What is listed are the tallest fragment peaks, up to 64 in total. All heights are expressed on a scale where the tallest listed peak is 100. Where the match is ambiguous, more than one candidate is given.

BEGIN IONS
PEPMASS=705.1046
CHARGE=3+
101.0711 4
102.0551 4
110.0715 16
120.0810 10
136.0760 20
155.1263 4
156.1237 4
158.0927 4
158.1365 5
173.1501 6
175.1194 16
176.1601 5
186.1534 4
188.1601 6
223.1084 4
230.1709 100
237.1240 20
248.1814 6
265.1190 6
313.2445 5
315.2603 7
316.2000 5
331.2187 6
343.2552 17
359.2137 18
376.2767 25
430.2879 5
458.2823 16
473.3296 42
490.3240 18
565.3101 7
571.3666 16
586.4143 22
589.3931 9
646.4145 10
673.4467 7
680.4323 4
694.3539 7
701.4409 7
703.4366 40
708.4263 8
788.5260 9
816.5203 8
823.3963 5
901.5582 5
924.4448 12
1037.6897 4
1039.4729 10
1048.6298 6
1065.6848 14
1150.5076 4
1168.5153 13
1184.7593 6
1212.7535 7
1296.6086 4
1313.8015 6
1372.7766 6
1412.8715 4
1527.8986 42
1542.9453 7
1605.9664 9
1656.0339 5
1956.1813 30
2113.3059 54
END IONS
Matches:
#1 [TMT6plex]-EVLHK[TMT6plex]FTVDLPK[TMT6plex] (confident, 99%)
Theoretical neutral mass: 2112.2915 Da | Explained intensity: 56% | Species: Homo sapiens | Measured neutral mass: 2112.292 Da
Ions assigned: 376.2767 (y1 +K[TMT6plex]), 473.3296 (y2 +P), 586.4143 (y3 +L), 701.4409 (y4 +D), 901.5582 (y6 +TV), 1048.6298 (y7 +F), 1542.9453 (y9 +HK[TMT6plex]), 1656.0339 (y10 +L), 359.2137 (b1 +[TMT6plex]-E), 458.2823 (b2 +V), 571.3666 (b3 +L), 708.4263 (b4 +H), 1065.6848 (b5 +K[TMT6plex]), 1212.7535 (b6 +F), 1313.8015 (b7 +T), 1412.8715 (b8 +V), 1527.8986 (b9 +D), 331.2187 (a1), 430.2879 (a2), 680.4323 (a4), 1037.6897 (a5), 1184.7593 (a6), 2113.3059 (precursor), 102.0551 (imm(E)), 110.0715 (imm(H)), 120.0810 (imm(F)), 230.1709 (cleaved tag)

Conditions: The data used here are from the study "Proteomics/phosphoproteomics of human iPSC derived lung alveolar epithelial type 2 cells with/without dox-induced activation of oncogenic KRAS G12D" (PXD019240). The material is from Homo sapiens. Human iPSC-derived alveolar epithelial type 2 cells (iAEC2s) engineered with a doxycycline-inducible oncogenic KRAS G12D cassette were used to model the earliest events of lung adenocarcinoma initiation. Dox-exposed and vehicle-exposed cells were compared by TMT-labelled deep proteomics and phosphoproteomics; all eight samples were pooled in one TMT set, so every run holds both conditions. Experimental condition: strain: iPSC line with NKX2-1 GFP and SFTPC tdTomato reporters; material: iPSC-derived alveolar epithelial type 2 cells; genotype: doxycycline-inducible KRAS G12D in AAVS1; extract: whole proteome; tmt mix: doxycycline vs vehicle. Digested with trypsin. These spectra were measured on Q Exactive HF-X. Processing: isotope clusters collapsed and converted to charge 1; other peaks left as measured.